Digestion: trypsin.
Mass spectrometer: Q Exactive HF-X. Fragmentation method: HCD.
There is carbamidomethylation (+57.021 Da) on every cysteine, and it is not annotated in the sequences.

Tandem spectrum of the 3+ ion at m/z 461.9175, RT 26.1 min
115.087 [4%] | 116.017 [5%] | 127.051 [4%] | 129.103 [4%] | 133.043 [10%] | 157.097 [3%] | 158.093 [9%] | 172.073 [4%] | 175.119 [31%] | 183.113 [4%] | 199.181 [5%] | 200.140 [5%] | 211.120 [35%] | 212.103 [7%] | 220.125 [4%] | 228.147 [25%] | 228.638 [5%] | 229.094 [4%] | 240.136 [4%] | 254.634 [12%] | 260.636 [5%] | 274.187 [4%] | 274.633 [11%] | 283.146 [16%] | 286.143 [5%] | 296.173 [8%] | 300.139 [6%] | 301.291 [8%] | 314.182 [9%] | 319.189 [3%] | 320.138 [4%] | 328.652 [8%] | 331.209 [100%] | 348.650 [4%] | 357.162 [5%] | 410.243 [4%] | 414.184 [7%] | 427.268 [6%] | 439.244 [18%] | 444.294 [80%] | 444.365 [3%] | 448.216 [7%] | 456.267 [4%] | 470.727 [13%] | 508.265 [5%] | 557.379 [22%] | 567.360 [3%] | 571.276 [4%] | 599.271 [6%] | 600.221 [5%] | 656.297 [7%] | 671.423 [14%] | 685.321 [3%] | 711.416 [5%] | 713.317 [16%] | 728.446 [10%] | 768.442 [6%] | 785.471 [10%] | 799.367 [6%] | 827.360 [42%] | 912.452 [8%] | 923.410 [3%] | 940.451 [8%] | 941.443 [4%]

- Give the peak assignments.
  129.103 -> internal GV-CO; 133.043 -> immonium C(cam); 157.097 -> internal GV; 158.093 -> y1-NH3; 172.073 -> internal GN; 175.119 -> y1; 211.120 -> b2-NH3; 212.103 -> internal PN; 220.125 -> b4^2; 228.147 -> b2; 229.094 -> internal GGN; 274.187 -> y2; 300.139 -> b5^2; 314.182 -> y3-NH3; 320.138 -> b6-NH3^2; 328.652 -> b6^2; 331.209 -> y3; 348.650 -> b7-NH3^2; 357.162 -> b7^2; 414.184 -> b8^2; 427.268 -> y4-NH3; 439.244 -> b4; 444.294 -> y4; 470.727 -> b9^2; 557.379 -> y5; 571.276 -> a5; 599.271 -> b5; 600.221 -> internal PNCGGN; 656.297 -> b6; 671.423 -> y6; 685.321 -> a7; 711.416 -> y7-NH3; 713.317 -> b7; 728.446 -> y7; 768.442 -> y8-NH3; 785.471 -> y8; 799.367 -> a8; 827.360 -> b8; 912.452 -> a9; 923.410 -> b9-NH3; 940.451 -> b9

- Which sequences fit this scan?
  ARPNCGGNLLGVR
Est. probability: 99%
Other possibilities: -

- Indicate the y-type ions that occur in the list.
  y1, y2, y3, y4, y5, y6, y7 and y8.

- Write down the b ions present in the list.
  b2, b4, b5, b6, b7, b8 and b9.

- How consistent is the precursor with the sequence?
  The calculated m/z is 461.9140, so the error is +7.6 ppm.